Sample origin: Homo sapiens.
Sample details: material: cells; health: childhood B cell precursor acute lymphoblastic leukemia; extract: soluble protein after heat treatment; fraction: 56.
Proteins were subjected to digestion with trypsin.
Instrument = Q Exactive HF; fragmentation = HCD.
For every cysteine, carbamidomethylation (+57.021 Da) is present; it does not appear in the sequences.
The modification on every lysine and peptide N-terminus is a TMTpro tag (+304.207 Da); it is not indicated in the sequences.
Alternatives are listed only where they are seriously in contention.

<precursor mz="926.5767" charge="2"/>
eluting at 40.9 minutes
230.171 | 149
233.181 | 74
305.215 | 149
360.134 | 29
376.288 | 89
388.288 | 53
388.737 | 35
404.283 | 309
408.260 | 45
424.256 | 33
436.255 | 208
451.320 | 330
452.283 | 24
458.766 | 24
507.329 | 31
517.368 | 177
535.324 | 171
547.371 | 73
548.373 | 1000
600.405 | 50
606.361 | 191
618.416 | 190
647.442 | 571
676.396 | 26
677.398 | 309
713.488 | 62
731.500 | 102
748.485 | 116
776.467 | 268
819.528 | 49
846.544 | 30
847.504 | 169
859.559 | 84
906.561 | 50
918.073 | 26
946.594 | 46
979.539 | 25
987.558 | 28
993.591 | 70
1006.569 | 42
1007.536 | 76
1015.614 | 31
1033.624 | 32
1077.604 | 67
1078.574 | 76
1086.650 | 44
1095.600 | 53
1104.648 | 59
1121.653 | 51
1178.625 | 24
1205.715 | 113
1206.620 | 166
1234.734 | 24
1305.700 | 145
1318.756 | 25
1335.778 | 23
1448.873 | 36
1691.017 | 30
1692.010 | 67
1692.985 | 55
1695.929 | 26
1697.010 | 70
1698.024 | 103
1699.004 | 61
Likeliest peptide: VLTIQSSATPVK
ID confidence: 99%
Mods: only the fixed ones | Theoretical neutral mass: 1851.1326 Da | Precursor error: +3.3 ppm | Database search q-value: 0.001 | Measured neutral mass: 1851.139 Da | Order not fixed by the main ion series: P10-V11
Ions assigned:
tag ion: 305.22
a1: 376.29
b1: 404.28
y1: 451.32
b2: 517.37
b3-H2O: 600.41
b3: 618.42
y3: 647.44
b4-H2O: 713.49
b4: 731.50
y4: 748.49
y5: 819.53
b5: 859.56
y6: 906.56
b6: 946.59
y7: 993.59
b7-H2O: 1015.61
b7: 1033.62
b8-H2O: 1086.65
y8: 1121.65
b9: 1205.72
y9: 1234.73
y10-NH3: 1318.76
y10: 1335.78
y11: 1448.87